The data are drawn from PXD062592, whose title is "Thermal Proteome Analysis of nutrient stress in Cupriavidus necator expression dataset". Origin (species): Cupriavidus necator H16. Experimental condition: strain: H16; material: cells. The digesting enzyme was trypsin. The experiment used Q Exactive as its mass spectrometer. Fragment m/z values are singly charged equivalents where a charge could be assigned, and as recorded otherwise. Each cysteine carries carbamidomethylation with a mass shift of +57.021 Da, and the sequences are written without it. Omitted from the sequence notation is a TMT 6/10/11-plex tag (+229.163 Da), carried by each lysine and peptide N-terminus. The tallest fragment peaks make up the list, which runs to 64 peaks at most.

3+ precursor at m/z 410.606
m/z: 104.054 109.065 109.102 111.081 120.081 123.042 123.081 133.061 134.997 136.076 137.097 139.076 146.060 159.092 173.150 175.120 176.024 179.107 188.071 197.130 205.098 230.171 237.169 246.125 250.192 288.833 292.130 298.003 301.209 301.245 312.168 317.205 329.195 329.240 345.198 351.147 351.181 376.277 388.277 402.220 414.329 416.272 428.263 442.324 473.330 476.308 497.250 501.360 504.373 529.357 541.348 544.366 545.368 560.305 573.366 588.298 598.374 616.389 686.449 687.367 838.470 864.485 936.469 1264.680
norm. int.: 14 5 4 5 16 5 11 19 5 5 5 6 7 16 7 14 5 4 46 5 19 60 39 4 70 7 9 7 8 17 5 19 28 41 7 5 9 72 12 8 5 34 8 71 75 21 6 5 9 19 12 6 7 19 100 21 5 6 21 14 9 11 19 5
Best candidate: VIMIAPK, probability 0.99
Calculated monoisotopic mass: 1228.7983 Da; Matched intensity: 45%; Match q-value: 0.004; Protein match: Ketol-acid reductoisomerase (NADP(+)) (ilvC, Q0KCU2); Residues: 124-130; Neutral mass: 1228.796 Da
Assigned peaks: 104.054 [imm(M)] | 230.171 [whole tag] | 237.169 [y_2++] | 301.245 [a_1+] | 329.240 [b_1+] | 376.277 [y_1+] | 414.329 [a_2+] | 442.324 [b_2+] | 473.330 [y_2+] | 544.366 [y_3+] | 545.368 [a_3+] | 573.366 [b_3+] | 686.449 [b_4+]